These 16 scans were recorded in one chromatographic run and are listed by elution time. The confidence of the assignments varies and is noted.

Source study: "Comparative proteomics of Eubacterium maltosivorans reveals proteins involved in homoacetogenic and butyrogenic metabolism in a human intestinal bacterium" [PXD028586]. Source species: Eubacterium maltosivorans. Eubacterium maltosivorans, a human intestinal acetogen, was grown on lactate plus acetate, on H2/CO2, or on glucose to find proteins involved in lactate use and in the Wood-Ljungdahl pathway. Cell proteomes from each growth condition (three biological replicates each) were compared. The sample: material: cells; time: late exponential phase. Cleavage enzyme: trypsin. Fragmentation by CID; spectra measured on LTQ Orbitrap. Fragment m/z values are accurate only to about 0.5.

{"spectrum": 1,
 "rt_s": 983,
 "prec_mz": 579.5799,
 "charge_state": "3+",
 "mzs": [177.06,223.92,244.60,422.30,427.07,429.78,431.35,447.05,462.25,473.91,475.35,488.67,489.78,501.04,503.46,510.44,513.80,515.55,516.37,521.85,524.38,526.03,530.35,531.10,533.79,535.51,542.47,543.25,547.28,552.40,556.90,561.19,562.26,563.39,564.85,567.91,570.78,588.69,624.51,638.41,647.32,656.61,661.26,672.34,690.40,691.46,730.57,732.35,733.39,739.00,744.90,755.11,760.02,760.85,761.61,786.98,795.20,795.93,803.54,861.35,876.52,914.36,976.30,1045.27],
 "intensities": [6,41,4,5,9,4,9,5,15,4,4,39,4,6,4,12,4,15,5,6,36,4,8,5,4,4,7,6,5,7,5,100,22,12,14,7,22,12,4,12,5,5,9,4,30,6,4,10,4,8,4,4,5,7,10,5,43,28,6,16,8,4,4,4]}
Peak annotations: 431.35 b7²⁺; 462.25 y4; 488.67 b8²⁺; 503.46 y9²⁺; 515.55 b9-H2O²⁺ or b9-NH3²⁺; 524.38 b9²⁺; 561.19 y5; 562.26 y5 13C; 588.69 b10²⁺; 638.41 b11²⁺; 661.26 b5; 672.34 y6-H2O; 690.40 y6; 691.46 y6 13C; 732.35 b6; 733.39 b6 13C; 739.00 y13²⁺; 760.02 b13²⁺; 795.20 b14²⁺; 803.54 y14²⁺; 861.35 b7; 876.52 y8
Shortlist:
- MEREN[+0.9840]AEDAEVKDAE [0.90]
Share of listed intensity explained: 56%
Bond coverage: 11 of 14
Organism: Eubacterium maltosivorans

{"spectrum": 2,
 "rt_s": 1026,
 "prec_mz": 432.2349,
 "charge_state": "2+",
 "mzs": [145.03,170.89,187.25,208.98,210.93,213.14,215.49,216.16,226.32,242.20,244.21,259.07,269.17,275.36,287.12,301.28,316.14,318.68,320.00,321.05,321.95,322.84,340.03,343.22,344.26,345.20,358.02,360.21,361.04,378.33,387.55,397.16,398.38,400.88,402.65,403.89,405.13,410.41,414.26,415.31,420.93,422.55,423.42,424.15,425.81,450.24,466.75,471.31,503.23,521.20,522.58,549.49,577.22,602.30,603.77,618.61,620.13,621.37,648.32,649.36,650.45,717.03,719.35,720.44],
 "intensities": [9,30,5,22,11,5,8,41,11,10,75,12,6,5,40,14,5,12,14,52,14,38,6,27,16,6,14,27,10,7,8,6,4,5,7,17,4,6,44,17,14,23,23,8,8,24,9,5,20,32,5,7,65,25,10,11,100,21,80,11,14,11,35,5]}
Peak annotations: 145.03 b2; 216.16 b3; 244.21 y2; 269.17 b4-H2O; 287.12 b4; 343.22 y3; 360.21 y7²⁺; 397.16 y4-NH3; 414.26 y4; 415.31 y4 13C; 423.42 prec-H2O²⁺; 450.24 b5; 503.23 b6-H2O; 521.20 b6; 577.22 y5; 602.30 b7-H2O; 648.32 y6; 649.36 y6 13C; 719.35 y7; 720.44 y7 13C
Shortlist:
- SGAAYAVPK [0.99]
Share of listed intensity explained: 50%
Bond coverage: 6 of 8
Organism: Eubacterium maltosivorans

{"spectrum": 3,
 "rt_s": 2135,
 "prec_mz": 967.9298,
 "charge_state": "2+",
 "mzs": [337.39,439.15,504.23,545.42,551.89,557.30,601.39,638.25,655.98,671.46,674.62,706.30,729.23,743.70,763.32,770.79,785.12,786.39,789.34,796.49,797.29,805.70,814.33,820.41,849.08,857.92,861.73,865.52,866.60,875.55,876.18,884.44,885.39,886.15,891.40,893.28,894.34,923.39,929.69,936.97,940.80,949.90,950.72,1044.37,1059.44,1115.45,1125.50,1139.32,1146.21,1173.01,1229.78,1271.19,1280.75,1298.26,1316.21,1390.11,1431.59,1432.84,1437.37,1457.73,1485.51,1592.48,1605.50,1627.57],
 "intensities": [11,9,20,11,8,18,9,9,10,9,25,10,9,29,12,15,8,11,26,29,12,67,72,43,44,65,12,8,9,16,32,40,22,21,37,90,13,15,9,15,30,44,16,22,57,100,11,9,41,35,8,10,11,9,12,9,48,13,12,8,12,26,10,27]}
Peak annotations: 504.23 y5; 545.42 b6; 706.30 y7; 763.32 y8; 789.34 b8; 814.33 b18²⁺; 820.41 y9; 857.92 b19²⁺; 876.18 b9; 891.40 y10; 893.28 b20²⁺; 1044.37 b11; 1059.44 y12; 1115.45 b12; 1146.21 y13; 1431.59 b16; 1605.50 y18; 1627.57 b18
Shortlist:
- KNSGGTEDSPAAGGSDPVSAM [0.99]
Share of listed intensity explained: 48%
Bond coverage: 12 of 20
Organism: Eubacterium maltosivorans

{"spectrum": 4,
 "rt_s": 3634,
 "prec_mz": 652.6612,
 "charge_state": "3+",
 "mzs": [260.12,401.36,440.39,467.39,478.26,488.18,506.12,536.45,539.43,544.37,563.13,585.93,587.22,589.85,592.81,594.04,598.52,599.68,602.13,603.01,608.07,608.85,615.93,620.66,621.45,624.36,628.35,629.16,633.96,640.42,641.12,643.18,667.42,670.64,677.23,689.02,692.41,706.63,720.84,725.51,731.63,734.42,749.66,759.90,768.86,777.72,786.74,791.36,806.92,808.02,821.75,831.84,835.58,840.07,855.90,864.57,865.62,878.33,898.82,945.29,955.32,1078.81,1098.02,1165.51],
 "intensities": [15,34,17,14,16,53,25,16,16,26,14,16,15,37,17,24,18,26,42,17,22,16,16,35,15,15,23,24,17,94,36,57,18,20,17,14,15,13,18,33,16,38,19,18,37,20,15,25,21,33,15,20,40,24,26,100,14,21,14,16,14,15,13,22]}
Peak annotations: 401.36 y3; 488.18 y4; 539.43 y10²⁺ or b10²⁺; 587.22 y5; 725.51 b14-H2O²⁺; 734.42 y6; 768.86 b15-H2O²⁺; 808.02 y15²⁺; 864.57 y16²⁺; 878.33 y8 or b8
Shortlist:
- QVLGDHVEQAGSFVSPER at M+1 [0.99]
Share of listed intensity explained: 24%
Bond coverage: 6 of 17
Organism: Eubacterium maltosivorans

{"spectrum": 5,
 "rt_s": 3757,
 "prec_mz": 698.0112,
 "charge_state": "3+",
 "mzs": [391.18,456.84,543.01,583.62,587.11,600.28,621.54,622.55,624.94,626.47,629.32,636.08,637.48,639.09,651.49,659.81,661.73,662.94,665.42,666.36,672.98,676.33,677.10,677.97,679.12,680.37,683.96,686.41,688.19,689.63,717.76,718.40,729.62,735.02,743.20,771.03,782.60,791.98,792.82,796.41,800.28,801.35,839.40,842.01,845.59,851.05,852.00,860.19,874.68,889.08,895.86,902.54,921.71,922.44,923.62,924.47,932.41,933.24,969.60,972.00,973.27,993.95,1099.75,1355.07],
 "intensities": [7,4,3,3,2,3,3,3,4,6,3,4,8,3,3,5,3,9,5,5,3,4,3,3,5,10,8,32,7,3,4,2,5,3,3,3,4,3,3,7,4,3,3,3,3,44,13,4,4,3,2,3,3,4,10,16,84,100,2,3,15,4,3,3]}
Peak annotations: 391.18 b3; 851.05 y15²⁺; 923.62 y16-H2O²⁺; 932.41 y16²⁺; 973.27 b17²⁺
Shortlist:
- NLYTNEEKATGNMDIIHK at M+1 [0.85]
- something unlisted [0.15]
Share of listed intensity explained: 30%
Bond coverage: 3 of 17
Organism: Eubacterium maltosivorans

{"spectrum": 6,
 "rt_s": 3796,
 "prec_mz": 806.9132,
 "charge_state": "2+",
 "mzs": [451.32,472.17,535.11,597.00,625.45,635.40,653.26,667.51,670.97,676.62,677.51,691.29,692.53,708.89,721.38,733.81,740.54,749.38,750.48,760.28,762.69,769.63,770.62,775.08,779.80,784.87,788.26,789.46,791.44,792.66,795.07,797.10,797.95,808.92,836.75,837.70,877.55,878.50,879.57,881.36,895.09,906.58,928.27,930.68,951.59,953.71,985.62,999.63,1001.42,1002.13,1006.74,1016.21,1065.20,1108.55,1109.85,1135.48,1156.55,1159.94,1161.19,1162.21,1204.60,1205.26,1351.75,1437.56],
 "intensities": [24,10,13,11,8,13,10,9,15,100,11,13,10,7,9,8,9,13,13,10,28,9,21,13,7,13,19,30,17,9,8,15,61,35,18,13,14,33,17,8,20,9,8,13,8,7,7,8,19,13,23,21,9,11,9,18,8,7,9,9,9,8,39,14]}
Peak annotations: 451.32 y3; 635.40 y5; 676.62 y11²⁺; 749.38 y6; 877.55 y7; 1006.74 y8; 1135.48 y9; 1351.75 y11
Shortlist:
- FISEEEKNAIFER at M+1 [0.99]
Share of listed intensity explained: 24%
Bond coverage: 7 of 12
Organism: Eubacterium maltosivorans

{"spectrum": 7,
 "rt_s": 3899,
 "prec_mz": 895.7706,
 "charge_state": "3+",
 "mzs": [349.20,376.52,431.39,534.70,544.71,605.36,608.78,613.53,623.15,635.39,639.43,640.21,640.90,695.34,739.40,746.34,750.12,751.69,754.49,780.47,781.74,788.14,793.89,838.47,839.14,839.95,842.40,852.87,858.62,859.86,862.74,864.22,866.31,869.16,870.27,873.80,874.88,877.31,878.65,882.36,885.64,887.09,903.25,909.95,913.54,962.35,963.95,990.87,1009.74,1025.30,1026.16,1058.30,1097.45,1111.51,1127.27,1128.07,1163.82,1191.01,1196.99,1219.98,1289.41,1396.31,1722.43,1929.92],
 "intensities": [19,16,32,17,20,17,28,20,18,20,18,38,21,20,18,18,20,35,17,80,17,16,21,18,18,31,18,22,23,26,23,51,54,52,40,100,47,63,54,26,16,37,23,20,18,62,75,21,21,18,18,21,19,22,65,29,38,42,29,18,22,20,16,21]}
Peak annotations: 376.52 y6²⁺; 695.34 y12²⁺; 751.69 y6; 852.87 y15²⁺; 862.74 b16²⁺; 909.95 y16²⁺; 1009.74 y18²⁺; 1163.82 b21²⁺; 1191.01 y10; 1196.99 b11
Shortlist:
- C[+71.0371]AADHVAENTITVVN[+0.9840]LPNDEM[+15.9949]KGR [0.20]
- C[+71.0371]AADHVAENTITVVNLPNDEM[+15.9949]KGR at M+1 [0.15]
- something unlisted [0.65]
The 1 Da shift has two readings: isotope or deamidation.

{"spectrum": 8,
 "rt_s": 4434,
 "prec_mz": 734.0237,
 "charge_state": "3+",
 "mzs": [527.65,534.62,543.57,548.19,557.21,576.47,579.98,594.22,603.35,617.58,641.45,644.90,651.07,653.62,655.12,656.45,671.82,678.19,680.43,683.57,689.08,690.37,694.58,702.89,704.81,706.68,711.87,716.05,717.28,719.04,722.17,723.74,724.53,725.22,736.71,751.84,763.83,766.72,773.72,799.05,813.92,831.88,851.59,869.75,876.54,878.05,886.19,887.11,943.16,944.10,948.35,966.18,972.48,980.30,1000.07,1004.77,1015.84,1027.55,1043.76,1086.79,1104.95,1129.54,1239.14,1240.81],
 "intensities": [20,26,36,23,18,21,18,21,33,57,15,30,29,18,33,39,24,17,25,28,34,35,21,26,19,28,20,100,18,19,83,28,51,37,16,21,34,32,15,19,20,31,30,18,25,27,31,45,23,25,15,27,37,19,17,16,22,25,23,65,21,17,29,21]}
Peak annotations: 557.21 y10²⁺; 617.58 b11²⁺; 724.53 y13²⁺; 725.22 b13²⁺; 851.59 y8; 943.16 y17²⁺; 972.48 b9; 1000.07 y18²⁺; 1043.76 y19²⁺; 1086.79 b10
Shortlist:
- ISNIKVPGYNFDTDTENGSK at M+1 [0.90]
Share of listed intensity explained: 20%
Bond coverage: 9 of 19
Organism: Eubacterium maltosivorans

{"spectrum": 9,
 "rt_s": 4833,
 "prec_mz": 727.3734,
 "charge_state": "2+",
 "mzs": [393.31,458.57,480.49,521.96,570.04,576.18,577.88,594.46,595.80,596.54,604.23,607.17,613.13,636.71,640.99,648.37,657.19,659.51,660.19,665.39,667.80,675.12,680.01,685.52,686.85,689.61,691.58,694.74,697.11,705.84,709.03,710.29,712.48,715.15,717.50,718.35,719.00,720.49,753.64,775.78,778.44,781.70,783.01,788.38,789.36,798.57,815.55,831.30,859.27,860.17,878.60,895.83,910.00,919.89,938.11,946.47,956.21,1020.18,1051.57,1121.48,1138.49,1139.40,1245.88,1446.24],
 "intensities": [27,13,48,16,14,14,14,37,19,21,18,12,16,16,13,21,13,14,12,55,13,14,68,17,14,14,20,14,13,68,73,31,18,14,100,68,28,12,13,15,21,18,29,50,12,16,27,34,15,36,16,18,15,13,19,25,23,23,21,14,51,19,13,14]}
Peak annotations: 393.31 y3; 480.49 y4; 570.04 y10²⁺; 576.18 b6; 594.46 y5; 657.19 b7-H2O; 665.39 y6; 691.58 y13²⁺; 717.50 prec-H2O²⁺; 778.44 y7; 788.38 b8; 789.36 b8 13C; 1051.57 y9; 1138.49 y10; 1139.40 y10 13C
Shortlist:
- ASGVSC[+71.0371]VIANSFAR at M+1 [0.99]
Share of listed intensity explained: 32%
Bond coverage: 9 of 13
Organism: Eubacterium maltosivorans

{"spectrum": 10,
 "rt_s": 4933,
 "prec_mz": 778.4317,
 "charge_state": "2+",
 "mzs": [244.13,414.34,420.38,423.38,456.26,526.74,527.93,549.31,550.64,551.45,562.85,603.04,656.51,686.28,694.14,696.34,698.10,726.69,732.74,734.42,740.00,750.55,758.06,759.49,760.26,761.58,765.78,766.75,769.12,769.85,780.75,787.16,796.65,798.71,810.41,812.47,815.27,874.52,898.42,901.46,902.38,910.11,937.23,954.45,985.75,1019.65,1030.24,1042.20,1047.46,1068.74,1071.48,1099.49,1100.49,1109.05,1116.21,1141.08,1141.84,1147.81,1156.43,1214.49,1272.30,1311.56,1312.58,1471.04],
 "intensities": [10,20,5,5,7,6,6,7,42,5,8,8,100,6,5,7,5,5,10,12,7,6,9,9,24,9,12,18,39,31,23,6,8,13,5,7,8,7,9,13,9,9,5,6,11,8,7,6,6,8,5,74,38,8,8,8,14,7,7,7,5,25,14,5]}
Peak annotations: 244.13 b2; 414.34 y4; 456.26 b4; 550.64 y10²⁺; 656.51 y12²⁺; 769.12 prec-H2O²⁺; 769.85 prec-NH3²⁺; 810.41 b7-H2O; 874.52 y8; 898.42 b8-NH3; 985.75 y9-NH3; 1099.49 y10; 1100.49 y10 13C; 1141.84 b10; 1311.56 y12; 1312.58 y12 13C
Shortlist:
- NEPDPKFSLLPVAK at M+1 [0.75]
- something unlisted [0.25]

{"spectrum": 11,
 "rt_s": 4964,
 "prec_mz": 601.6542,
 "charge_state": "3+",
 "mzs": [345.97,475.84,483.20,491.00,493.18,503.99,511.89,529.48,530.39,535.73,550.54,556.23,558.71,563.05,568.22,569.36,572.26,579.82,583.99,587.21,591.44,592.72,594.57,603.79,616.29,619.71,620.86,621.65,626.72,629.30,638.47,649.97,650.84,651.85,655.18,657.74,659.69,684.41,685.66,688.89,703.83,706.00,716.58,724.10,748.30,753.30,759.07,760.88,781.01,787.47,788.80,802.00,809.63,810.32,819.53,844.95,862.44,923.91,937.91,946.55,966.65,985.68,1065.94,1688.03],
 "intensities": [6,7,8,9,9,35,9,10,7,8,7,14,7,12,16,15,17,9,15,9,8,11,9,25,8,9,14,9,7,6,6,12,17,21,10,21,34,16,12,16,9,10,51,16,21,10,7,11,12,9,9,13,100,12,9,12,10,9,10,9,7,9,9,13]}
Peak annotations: 563.05 b11-H2O²⁺; 572.26 b11²⁺; 594.57 y12²⁺; 650.84 y13-H2O²⁺; 659.69 y13²⁺; 706.00 b15-H2O²⁺; 716.58 y14²⁺; 781.01 y15²⁺; 809.63 y16²⁺; 819.53 b17-H2O²⁺; 844.95 y17²⁺
Shortlist:
- LAGEIMDALNNSGAAVKK at M+1 [0.90]
Share of listed intensity explained: 32%
Bond coverage: 7 of 17
Organism: Eubacterium maltosivorans

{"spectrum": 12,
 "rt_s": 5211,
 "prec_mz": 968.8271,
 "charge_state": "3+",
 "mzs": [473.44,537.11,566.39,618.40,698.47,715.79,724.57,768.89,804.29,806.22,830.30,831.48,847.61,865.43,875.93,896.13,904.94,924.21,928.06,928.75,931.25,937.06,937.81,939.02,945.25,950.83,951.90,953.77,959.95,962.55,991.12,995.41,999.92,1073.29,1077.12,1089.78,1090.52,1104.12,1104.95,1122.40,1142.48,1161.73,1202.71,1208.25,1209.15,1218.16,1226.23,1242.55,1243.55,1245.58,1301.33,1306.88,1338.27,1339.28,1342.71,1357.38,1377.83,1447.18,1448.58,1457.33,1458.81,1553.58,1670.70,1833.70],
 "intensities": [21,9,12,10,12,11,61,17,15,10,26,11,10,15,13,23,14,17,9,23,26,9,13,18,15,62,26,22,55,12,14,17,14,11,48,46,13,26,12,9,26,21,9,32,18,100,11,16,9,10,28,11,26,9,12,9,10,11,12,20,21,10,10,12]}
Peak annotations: 566.39 b5-NH3; 618.40 y10²⁺; 698.47 b6; 724.57 y12²⁺; 768.89 b14-H2O²⁺ or y20-H2O³⁺; 865.43 y7; 896.13 y15²⁺; 931.25 y24³⁺; 953.77 y16²⁺; 1077.12 b19²⁺; 1104.12 y19²⁺; 1161.73 y20²⁺; 1208.25 b21²⁺; 1218.16 y21²⁺; 1342.71 b12
Shortlist:
- IVEKIN[+0.9840]STLDEVDPDNKQIFDQNTK [0.95]
Share of listed intensity explained: 35%
Bond coverage: 12 of 24
Organism: Eubacterium maltosivorans

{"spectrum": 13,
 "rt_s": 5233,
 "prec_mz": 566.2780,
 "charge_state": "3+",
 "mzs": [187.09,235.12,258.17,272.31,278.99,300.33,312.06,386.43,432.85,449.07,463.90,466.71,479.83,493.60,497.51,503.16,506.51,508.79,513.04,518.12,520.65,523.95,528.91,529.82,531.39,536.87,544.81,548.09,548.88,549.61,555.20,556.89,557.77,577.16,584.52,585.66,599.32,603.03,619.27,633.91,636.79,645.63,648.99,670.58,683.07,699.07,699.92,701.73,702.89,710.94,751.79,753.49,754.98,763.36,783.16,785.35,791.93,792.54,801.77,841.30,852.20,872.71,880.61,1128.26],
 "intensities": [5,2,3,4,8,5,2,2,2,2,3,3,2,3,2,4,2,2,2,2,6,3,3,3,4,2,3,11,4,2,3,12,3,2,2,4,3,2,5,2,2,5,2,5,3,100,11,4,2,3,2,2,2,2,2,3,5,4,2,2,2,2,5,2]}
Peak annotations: 258.17 y2-H2O; 300.33 b2; 699.07 y12²⁺; 710.94 b12²⁺; 791.93 y13²⁺
Shortlist:
- IWPLENC[+71.0371]IEHGGEK at M+1 [0.55]
- something unlisted [0.45]

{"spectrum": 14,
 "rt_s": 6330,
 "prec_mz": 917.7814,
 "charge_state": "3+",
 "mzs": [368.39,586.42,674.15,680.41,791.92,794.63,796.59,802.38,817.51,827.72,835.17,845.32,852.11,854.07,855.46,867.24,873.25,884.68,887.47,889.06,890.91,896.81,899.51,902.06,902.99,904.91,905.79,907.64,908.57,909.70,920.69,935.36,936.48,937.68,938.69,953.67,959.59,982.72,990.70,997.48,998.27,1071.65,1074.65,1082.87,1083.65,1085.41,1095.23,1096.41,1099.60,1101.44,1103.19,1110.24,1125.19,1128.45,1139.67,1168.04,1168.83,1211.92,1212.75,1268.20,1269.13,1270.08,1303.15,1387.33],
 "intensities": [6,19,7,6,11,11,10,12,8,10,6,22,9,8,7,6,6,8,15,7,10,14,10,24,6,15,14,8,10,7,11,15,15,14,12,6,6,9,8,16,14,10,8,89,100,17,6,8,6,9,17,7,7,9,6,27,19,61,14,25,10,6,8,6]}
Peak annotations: 867.24 y6; 1082.87 y19²⁺; 1139.67 y20²⁺; 1168.04 y21²⁺; 1211.92 y22²⁺; 1268.20 y23²⁺
Shortlist:
- SKLSGLPEDAQAANDLAAMC[+71.0371]NRFEK at M+1 [0.70]
- SKLSGLPEDAQAAN[+0.9840]DLAAMC[+71.0371]NRFEK [0.10]
- SKLSGLPEDAQ[+0.9840]AANDLAAMC[+71.0371]NRFEK [0.05]
The 1 Da shift has two readings: isotope or deamidation.
Organism: Eubacterium maltosivorans

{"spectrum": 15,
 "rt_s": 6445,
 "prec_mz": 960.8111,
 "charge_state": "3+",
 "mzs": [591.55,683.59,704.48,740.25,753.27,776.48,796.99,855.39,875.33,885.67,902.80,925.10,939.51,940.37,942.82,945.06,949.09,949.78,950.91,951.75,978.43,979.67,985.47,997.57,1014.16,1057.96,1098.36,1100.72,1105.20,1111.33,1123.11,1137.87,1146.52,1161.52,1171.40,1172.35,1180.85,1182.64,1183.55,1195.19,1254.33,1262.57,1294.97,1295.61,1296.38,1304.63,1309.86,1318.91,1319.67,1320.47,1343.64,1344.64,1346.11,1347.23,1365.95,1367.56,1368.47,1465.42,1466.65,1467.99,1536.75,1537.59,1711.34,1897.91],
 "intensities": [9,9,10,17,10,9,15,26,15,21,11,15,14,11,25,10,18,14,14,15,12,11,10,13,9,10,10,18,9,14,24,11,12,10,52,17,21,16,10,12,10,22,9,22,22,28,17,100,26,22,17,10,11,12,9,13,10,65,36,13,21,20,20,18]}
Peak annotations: 796.99 y23³⁺; 855.39 y7; 939.51 b8; 940.37 b8 13C; 949.09 b19²⁺; 978.43 b9-H2O; 1111.33 b10; 1171.40 b23-H2O²⁺; 1180.85 b23²⁺; 1262.57 b24²⁺; 1295.61 b12; 1318.91 b25²⁺; 1343.64 y12; 1344.64 y12 13C; 1536.75 b15; 1537.59 b15 13C
Shortlist:
- AYQEAGRYGDALAVASSADKTFSYIPK at M+1 [0.80]
- AYQ[+0.9840]EAGRYGDALAVASSADKTFSYIPK [0.20]
The 1 Da shift has two readings: isotope or deamidation.
Organism: Eubacterium maltosivorans

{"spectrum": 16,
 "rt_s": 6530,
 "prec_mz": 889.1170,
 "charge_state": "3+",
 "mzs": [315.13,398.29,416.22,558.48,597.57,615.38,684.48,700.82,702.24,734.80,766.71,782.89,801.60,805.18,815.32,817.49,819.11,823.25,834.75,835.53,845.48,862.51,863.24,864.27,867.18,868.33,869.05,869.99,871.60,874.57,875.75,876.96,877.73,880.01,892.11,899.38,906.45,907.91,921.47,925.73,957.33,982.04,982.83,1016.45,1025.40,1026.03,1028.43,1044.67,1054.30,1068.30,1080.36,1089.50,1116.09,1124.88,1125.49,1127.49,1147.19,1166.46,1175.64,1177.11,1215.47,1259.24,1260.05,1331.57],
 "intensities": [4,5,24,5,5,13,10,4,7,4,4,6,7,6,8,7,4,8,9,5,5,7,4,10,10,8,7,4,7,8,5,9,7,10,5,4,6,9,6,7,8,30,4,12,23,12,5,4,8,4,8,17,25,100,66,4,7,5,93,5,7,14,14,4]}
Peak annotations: 315.13 y3; 398.29 y4-H2O; 416.22 y4; 558.48 y6; 615.38 y7; 684.48 y8-H2O; 702.24 y8; 815.32 y9; 869.05 b15²⁺; 925.73 b16²⁺; 982.04 b17²⁺; 1016.45 b18-H2O²⁺; 1025.40 b18²⁺; 1054.30 b19²⁺; 1089.50 b20²⁺; 1116.09 b21-H2O²⁺; 1124.88 b21²⁺; 1175.64 b22²⁺
Shortlist:
- EALSYAVDREALC[+71.0371]DELLSGAATPAK at M+1 [0.90]
Share of listed intensity explained: 52%
Bond coverage: 8 of 24
Organism: Eubacterium maltosivorans